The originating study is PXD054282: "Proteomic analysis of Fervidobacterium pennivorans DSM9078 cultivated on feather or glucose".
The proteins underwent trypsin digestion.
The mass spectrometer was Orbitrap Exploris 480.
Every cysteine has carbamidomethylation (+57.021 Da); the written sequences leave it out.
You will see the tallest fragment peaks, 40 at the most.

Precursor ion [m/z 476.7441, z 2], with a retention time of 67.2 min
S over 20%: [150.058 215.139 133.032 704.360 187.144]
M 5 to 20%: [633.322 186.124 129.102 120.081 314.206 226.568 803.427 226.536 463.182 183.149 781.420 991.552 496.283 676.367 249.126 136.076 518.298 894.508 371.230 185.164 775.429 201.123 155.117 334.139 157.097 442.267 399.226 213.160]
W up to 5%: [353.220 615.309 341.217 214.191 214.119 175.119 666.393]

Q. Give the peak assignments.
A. 150.06 (y1 +M), 249.13 (y2 +V), 371.23 (b3 +KLE), 518.30 (b4 +F), 633.32 (b5 +D), 704.36 (b6 +A), 803.43 (b7 +V), 353.22 (b3-18), 615.31 (b5-18), 214.19 (a2), 676.37 (a6), 775.43 (a7), 334.14 (internal FDA), 463.18 (internal EFDA), 120.08 (immonium F)

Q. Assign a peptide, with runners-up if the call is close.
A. KLEFDAVM
Probability: 99%
Other candidates: none

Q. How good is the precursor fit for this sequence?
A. The error is +0.1 ppm, given a calculated m/z of 476.7441.

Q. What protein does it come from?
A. L-glutamate gamma-semialdehyde dehydrogenase (Ferpe_1995, H9UEV0), residues 120 to 127.

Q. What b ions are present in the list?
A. b3, b4, b5, b6 and b7.

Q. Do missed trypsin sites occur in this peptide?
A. n = 1; after K1.